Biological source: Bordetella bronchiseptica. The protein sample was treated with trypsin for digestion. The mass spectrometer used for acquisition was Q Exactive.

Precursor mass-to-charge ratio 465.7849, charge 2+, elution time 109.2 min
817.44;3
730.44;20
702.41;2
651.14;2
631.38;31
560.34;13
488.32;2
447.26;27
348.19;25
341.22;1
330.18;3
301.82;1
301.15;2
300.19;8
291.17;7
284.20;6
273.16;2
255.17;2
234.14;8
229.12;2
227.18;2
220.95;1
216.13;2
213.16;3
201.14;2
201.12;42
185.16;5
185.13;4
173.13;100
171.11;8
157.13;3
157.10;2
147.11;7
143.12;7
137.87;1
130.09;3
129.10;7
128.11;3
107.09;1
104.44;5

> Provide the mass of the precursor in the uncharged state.
By the relation M = (m/z − 1.00728) × 2, M is 929.555 Da.

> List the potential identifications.
- SLVAIVGGSK (0.99)

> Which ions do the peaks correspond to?
129.10 y1-H2O, 130.09 y1-NH3, 143.12 VA-CO internal, 147.11 y1, 157.10 VG internal, 157.13 AI-CO internal, 171.11 VA internal, 173.13 a2, 185.13 AI internal, 185.16 LV-CO internal, 201.12 b2, 213.16 LV internal, 216.13 y2-H2O, 234.14 y2, 273.16 y3-H2O, 284.20 LVA internal, 291.17 y3, 300.19 b3, 301.15 VGGS internal, 330.18 y4-H2O, 348.19 y4, 447.26 y5, 560.34 y6, 631.38 y7, 730.44 y8

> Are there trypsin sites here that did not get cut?
None were missed.

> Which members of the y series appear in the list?
y1, y2, y3, y4, y5, y6, y7 and y8.

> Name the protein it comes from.
Phosphoglycerate kinase (pgk, Q7WMK9), residues 190 to 199.